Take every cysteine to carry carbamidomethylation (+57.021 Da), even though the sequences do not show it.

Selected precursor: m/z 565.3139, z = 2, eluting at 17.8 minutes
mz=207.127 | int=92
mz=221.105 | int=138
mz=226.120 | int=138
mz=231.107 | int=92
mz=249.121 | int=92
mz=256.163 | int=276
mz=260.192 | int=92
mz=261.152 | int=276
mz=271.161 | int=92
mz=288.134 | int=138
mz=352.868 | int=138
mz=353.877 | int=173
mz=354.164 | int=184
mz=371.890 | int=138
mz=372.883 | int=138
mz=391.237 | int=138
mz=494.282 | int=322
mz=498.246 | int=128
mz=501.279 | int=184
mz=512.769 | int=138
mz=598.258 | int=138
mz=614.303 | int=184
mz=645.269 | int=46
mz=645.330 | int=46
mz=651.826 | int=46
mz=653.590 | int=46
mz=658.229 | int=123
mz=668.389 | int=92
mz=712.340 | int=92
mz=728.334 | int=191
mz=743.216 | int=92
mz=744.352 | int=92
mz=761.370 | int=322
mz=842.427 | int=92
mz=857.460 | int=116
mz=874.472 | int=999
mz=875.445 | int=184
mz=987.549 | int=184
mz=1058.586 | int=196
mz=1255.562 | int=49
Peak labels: 261.152: y2 +NK, 761.370: y6, 874.472: y7 +L, 987.549: y8 +I, 494.282: y8^2+, 1058.586: y9 +A, 256.163: b3 +AAI, 744.352: y6-17
Candidate: AAILEENKNK, very strong
PTMs: none
Theoretical neutral mass: 1128.6139 Da
Error: -0.6 ppm
Backbone bonds with an ion: 5 of 9
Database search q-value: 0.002

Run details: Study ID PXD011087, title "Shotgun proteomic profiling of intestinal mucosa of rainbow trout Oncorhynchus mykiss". The sample was prepared from Oncorhynchus mykiss. Sample details: material: posterior intestinal mucosa; treatment: Yersinia ruckeri biotype 2 (A7959-11) bath exposure; time: 3 days post exposure; extract: FASP tryptic digest. Digestion was done with trypsin. The instrument in this experiment was TripleTOF 5600.